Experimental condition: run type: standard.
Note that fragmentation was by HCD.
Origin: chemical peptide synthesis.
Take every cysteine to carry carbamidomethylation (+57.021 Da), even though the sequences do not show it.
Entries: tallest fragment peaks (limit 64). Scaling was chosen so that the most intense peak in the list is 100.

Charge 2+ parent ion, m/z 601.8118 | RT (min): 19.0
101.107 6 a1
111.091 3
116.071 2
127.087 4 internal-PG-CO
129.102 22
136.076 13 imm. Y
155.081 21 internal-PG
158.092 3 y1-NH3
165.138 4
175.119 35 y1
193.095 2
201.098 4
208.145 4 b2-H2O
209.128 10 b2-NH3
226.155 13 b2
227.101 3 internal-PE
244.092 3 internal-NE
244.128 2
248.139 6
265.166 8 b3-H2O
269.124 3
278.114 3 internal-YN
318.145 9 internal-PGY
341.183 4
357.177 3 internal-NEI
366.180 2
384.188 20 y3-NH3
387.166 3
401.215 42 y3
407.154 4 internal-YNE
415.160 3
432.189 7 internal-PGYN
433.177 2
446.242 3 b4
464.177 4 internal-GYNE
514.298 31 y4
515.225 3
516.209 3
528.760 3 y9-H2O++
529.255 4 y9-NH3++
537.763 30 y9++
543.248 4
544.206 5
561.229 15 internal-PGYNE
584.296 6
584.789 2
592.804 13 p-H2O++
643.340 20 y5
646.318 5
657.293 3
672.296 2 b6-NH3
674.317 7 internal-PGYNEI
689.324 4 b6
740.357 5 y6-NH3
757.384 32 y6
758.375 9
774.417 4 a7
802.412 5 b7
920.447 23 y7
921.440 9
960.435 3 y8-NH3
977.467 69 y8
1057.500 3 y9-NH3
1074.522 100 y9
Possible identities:
#1 KPGYNEIPER (confident)
Modified residues: none; Chemical formula: C53H83N15O17; Bond coverage: 8 of 9; Neutral mass: 1201.609 Da; Order not fixed by the main ion series: P8-E9